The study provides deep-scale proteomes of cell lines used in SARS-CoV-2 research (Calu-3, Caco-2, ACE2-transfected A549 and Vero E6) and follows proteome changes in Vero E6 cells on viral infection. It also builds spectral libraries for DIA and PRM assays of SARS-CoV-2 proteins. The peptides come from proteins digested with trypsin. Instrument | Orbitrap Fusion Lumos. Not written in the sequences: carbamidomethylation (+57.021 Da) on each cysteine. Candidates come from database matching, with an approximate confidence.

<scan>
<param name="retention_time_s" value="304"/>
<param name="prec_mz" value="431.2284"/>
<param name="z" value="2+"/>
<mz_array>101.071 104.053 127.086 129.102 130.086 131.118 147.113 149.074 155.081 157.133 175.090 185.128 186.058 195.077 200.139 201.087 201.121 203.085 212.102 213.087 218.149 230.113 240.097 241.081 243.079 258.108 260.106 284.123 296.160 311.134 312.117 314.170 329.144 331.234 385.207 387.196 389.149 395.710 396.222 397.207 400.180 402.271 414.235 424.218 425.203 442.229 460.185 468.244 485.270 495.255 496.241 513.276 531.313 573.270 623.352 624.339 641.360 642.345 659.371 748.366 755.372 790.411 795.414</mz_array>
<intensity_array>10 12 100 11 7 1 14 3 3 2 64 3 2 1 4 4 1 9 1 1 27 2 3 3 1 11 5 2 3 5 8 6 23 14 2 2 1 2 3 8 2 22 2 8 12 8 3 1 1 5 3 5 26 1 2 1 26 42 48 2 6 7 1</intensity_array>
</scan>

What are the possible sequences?
AMQEALAK, probability 99%

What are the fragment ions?
y1 = 147.113; y2 = 218.149; y3 = 331.234; y4 = 402.271; y5 = 531.313; y6 = 659.371; y7 = 790.411; y7 2+ = 395.710; b2 = 203.085; b4 = 460.185; y1-H2O = 129.102; y1-NH3 = 130.086; y2-H2O = 200.139; y2-NH3 = 201.121; y6-H2O = 641.360; y6-NH3 = 642.345; y7-NH3 2+ = 387.196; a2 = 175.090; int AL-CO = 157.133; int AL = 185.128; int EA = 201.087; int QE-CO = 230.113; int QE-H2O = 240.097; int QE = 258.108; int MQ = 260.106; int EAL-H2O = 296.160; int QEA-H2O = 311.134; int EAL = 314.170; int QEA = 329.144; int EALA = 385.207; int MQE = 389.149; int QEAL = 442.229; imm(Q) = 101.071; imm(M) = 104.053